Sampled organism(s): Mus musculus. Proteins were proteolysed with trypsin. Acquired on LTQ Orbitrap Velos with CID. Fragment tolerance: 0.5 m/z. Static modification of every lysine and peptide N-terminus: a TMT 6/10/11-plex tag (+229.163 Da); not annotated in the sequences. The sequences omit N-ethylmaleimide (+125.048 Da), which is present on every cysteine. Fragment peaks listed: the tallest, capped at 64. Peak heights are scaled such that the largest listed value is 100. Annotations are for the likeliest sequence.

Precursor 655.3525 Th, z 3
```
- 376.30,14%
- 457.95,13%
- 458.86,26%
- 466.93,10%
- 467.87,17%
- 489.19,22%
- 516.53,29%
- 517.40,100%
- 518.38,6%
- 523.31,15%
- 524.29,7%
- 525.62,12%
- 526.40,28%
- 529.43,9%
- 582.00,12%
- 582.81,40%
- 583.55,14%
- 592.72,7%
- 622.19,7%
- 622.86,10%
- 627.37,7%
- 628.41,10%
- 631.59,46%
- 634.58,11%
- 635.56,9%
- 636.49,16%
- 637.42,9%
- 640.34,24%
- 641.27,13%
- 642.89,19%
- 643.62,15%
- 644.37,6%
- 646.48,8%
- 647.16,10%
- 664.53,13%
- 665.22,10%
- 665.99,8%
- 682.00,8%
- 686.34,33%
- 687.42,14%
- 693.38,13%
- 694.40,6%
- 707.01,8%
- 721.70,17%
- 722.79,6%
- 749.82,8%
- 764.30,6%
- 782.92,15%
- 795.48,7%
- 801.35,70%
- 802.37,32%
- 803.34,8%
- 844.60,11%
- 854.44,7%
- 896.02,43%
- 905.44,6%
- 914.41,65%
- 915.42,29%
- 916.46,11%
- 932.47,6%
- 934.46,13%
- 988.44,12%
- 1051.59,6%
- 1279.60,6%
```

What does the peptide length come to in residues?
The peptide is 13 residues long.

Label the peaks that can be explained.
* 376.30 = y1 +K
* 523.31 = y2 +M(+15.99)
* 693.38 = y4 +GL
* 489.19 = y6 2+ +PW
* 517.40 = y7 2+ +G
* 582.00 = y8 2+ +E
* 646.48 = y9 2+ +E
* 682.00 = y10 2+ +A
* 988.44 = b7
* 665.22 = b10 2+ +PWG
* 721.70 = b11 2+ +L
* 627.37 = b9-H2O 2+
* 636.49 = y3 or b9 2+
* 694.40 = y4 M+1

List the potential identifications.
QLMAEEGPWGLM(+15.99)K (almost certain)

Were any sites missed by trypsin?
None were missed.